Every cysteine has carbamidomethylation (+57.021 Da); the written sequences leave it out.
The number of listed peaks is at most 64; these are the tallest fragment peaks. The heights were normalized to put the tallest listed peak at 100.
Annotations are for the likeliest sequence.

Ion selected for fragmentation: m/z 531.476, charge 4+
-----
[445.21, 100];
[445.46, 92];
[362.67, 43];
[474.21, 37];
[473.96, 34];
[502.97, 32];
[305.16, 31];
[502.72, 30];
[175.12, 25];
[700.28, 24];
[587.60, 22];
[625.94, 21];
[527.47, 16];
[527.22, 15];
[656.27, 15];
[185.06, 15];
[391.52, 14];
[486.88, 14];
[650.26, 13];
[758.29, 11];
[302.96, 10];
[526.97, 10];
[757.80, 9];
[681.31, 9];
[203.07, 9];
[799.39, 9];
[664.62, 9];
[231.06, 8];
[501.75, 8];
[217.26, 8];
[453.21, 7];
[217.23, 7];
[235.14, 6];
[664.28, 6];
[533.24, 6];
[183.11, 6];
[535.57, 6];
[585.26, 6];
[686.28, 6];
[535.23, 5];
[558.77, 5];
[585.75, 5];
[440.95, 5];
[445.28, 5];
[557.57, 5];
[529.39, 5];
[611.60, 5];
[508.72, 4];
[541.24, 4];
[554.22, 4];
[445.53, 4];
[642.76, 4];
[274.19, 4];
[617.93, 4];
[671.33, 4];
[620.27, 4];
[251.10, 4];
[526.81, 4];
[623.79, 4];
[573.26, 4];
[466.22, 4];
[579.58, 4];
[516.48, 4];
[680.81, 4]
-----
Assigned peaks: 175.12 is y1, 453.21 is y3, 305.16 is y4(2+), 362.67 is y5(2+), 508.72 is y7(2+), 391.52 is y8(3+), 486.88 is y12(3+), 445.21 is y14(4+), 473.96 is y15(4+), 502.72 is y16(4+), 231.06 is b2, 554.22 is b10(2+), 700.28 is b12(2+), 757.80 is b13(2+), 557.57 is b14(3+), 650.26 is b16(3+), 664.28 is y10-17(2+), 203.07 is a2, 526.97 is parent-18(4+), 527.22 is parent-17(4+), 445.46 is y14(4+) 13C, 474.21 is y15(4+) 13C, 502.97 is y16(4+) 13C, 527.47 is parent-17(4+) 13C, 758.29 is b13(2+) 13C
Best match: DDDYRGGGDRYEDRYDR, probability 99%
Modifications: none
Formula: C86H123N29O35
Cleavages seen: 10 of 16
Measured neutral mass: 2121.875 Da
Stretches of unproven order: Y4-R5, G6-D9, Y11-E12, Y15-D16

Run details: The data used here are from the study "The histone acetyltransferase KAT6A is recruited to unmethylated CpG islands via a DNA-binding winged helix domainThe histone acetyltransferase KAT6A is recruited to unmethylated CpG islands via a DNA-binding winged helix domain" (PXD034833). The origin of the sample is Homo sapiens. Sample conditions: strain: HEK293; material: cells; extract: FLAG immunoprecipitation. Digestion was done with trypsin. Which instrument and fragmentation? Q Exactive HF and HCD.